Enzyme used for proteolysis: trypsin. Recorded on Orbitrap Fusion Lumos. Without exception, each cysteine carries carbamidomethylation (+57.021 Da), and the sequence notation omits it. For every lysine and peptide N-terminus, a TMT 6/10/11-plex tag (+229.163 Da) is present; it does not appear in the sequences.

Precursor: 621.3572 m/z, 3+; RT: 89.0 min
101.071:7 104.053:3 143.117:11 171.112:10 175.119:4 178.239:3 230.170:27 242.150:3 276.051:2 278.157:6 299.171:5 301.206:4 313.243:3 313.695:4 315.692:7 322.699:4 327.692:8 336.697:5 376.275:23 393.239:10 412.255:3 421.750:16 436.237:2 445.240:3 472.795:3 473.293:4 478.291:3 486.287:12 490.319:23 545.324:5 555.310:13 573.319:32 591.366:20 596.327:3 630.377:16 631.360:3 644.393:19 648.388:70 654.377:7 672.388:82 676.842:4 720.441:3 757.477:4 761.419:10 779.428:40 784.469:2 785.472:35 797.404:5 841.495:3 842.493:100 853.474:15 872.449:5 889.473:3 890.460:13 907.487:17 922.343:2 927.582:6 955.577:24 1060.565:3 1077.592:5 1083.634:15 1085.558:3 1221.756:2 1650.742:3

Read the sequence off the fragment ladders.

The precursor is at m/z 621.3572, its charge is 3+, and its neutral mass is 1861.050 Da.

y-ion ladder, read starting at the C-terminus, from H2O plus a proton (19.018):
y1 376.275: +357.257 = K(+229.16)
y2 490.319: +114.044 = N
y3 591.366: +101.047 = T
y4 648.388: +57.022 = G
y5 779.428: +131.040 = M
y6 907.487: +128.059 = Q
y8 1077.592: +170.105 = perhaps A + V, or G + L/I (order unknown)
How far from the last y ion to MH+? 784.47 = an unread stretch

b series | from N-terminus | start H+ (1.007):
b1 301.206: +300.199 = A with the terminal +229.16
b3 486.287: +185.081 = perhaps A + N, or G + Q (order unknown)
b4 573.319: +87.032 = S
b5 672.388: +99.069 = V
b6 785.472: +113.084 = L/I
b7 842.493: +57.021 = G
b8 955.577: +113.084 = L/I
b9 1083.634: +128.057 = Q

So far the sequence reads A<gap 185.081>SVLGLQMGTNK, with masses in place of the unread parts. L stands for leucine or isoleucine, which have the same mass.

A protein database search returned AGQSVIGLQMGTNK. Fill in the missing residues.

The gap of 185.081 is GQ, calculated 185.080.
Calculated mass 1861.050 Da; observed 1861.050 Da.

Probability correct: 99%
Matched peaks: 376.275 y1, 490.319 y2, 591.366 y3, 648.388 y4, 779.428 y5, 907.487 y6, 1077.592 y8, 301.206 b1, 486.287 b3, 573.319 b4, 672.388 b5, 785.472 b6, 842.493 b7, 955.577 b8, 1083.634 b9, 473.293 y2-NH3, 630.377 y4-H2O, 631.360 y4-NH3, 315.692 y4-H2O++, 761.419 y5-H2O, 889.473 y6-H2O, 890.460 y6-NH3, 445.240 y6-H2O++, 1060.565 y8-NH3, 555.310 b4-H2O, 654.377 b5-H2O, 545.324 a4, 644.393 a5, 757.477 a6, 927.582 a8, 143.117 int(IG-CO), 171.112 int(IG), 242.150 int(LQ), 299.171 int(GLQ), 412.255 int(IGLQ), 101.071 immonium Q, 104.053 immonium M, 230.170 tag ion